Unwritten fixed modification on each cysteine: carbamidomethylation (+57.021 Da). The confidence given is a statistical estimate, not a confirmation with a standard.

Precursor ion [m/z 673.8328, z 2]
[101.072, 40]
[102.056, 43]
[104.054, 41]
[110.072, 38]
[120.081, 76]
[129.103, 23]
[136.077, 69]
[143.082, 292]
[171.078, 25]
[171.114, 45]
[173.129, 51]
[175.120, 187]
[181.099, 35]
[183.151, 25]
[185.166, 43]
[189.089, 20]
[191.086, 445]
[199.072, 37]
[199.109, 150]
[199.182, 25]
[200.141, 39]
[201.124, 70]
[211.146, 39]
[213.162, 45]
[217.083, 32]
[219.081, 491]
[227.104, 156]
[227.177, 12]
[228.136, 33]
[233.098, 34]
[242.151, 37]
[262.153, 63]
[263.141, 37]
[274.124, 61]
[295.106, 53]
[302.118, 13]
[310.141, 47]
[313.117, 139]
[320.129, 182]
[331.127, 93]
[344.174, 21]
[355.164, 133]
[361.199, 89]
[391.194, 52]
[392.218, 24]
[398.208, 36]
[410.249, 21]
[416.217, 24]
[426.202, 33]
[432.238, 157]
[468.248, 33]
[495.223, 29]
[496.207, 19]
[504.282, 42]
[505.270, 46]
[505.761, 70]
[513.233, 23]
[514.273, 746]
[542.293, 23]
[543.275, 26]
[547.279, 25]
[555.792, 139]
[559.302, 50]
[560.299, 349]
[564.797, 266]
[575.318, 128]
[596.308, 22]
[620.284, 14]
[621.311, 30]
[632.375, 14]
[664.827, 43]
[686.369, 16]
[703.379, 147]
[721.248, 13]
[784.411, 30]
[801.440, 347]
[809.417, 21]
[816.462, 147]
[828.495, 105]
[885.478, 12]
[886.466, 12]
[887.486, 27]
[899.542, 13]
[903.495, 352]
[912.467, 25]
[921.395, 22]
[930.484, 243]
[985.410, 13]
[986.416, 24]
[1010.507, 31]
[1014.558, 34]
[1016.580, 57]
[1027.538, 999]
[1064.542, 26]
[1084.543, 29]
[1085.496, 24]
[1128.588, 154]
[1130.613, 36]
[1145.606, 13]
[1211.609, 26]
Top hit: SMTPEQLQAWR (prob. 0.99)
Mods: none; Chemical formula: C58H91N17O18S; Calculated mass: 1345.6449 Da; From protein: Splicing factor 3B subunit 1 (SF3B1, O75533); Residues the ladder does not order: S1-M2, Q6-L7
Interpreted peaks: {"immonium Q": 101.07, "immonium E": 102.06, "immonium M": 104.05, "TP-CO internal": 171.11, "y1": 175.12, "TP-H2O internal": 181.10, "a2": 191.09, "TP internal": 199.11, "b2": 219.08, "PE internal": 227.10, "MT internal": 233.10, "QL internal": 242.15, "b3-H2O": 302.12, "b3": 320.13, "y2-NH3": 344.17, "PEQ internal": 355.16, "y2": 361.20, "y3": 432.24, "PEQL internal": 468.25, "y8-H2O^2": 505.27, "y8-NH3^2": 505.76, "y8^2": 514.27, "y4-NH3": 543.28, "y9-H2O^2": 555.79, "y4": 560.30, "y9^2": 564.80, "PEQLQ internal": 596.31, "y10-H2O^2": 621.31, "p-H2O^2": 664.83, "y6-NH3": 784.41, "y6": 801.44, "y7-H2O": 912.47, "y7": 930.48, "y8-NH3": 1010.51, "y8": 1027.54, "y9": 1128.59}
Likely interfering peptide: VTMDAPVSSVALR, charge 2, m/z 673.37; its peaks: b2 201.12, y6 632.38, y8 828.50, y9 899.54, y10 1014.56, y11 1145.61

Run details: Sample organism: Homo sapiens. Dissociation method: HCD.